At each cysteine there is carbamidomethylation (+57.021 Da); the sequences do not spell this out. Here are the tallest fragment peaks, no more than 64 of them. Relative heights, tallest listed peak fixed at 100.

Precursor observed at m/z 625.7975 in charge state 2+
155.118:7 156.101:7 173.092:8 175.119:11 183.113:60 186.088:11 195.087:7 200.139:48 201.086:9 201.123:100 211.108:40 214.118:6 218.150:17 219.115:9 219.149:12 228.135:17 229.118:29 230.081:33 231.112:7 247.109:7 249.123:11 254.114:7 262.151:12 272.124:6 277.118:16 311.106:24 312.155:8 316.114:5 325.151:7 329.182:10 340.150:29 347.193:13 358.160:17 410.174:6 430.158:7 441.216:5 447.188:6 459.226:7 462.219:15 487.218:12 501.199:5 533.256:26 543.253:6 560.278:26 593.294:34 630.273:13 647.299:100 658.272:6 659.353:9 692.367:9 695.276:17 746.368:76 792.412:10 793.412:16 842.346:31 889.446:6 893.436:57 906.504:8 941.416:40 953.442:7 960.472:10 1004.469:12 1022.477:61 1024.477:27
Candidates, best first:
1. EVEFVNADEAK [0.99]
PTMs: none; Formula: C54H83N13O21; Theoretical neutral mass: 1249.5826 Da; Precursor mass error: -1.8 ppm; Explained intensity: 59%; Cleavage: one end was not made by the enzyme
Interpreted peaks:
155.118 7 n/a
156.101 7 n/a
173.092 8 EA-CO internal
175.119 11 n/a
183.113 60 n/a
186.088 11 NA internal
195.087 7 n/a
200.139 48 y(2)-H2O
201.086 9 EA internal
201.123 100 a(2)
211.108 40 b(2)-H2O
214.118 6 VN internal
218.150 17 y(2)
219.115 9 n/a
219.149 12 n/a
228.135 17 n/a
229.118 29 b(2)
230.081 33 n/a
231.112 7 n/a
247.109 7 n/a
249.123 11 EF-CO internal
254.114 7 n/a
262.151 12 n/a
272.124 6 n/a
277.118 16 EF internal
311.106 24 n/a
312.155 8 n/a
316.114 5 ADE internal
325.151 7 n/a
329.182 10 y(3)-H2O
340.150 29 b(3)-H2O
347.193 13 y(3)
358.160 17 b(3)
410.174 6 n/a
430.158 7 NADE internal
441.216 5 n/a
447.188 6 n/a
459.226 7 n/a
462.219 15 y(4)
487.218 12 b(4)-H2O
501.199 5 n/a
533.256 26 y(5)
543.253 6 n/a
560.278 26 n/a
593.294 34 n/a
630.273 13 y(6)-NH3
647.299 100 y(6)
658.272 6 n/a
659.353 9 n/a
692.367 9 n/a
695.276 17 n/a
746.368 76 y(7)
792.412 10 n/a
793.412 16 n/a
842.346 31 n/a
889.446 6 n/a
893.436 57 y(8)
906.504 8 n/a
941.416 40 n/a
953.442 7 n/a
960.472 10 n/a
1004.469 12 y(9)-H2O
1022.477 61 y(9)
1024.477 27 n/a

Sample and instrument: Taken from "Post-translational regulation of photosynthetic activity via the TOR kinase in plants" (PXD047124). The material is from Nicotiana benthamiana. The sample: material: leaf; treatment: biotin labelling; time: 2 h; extract: streptavidin enrichment of biotinylated proteins. Cleavage enzyme: trypsin. MS/MS on Q Exactive, fragmentation by HCD.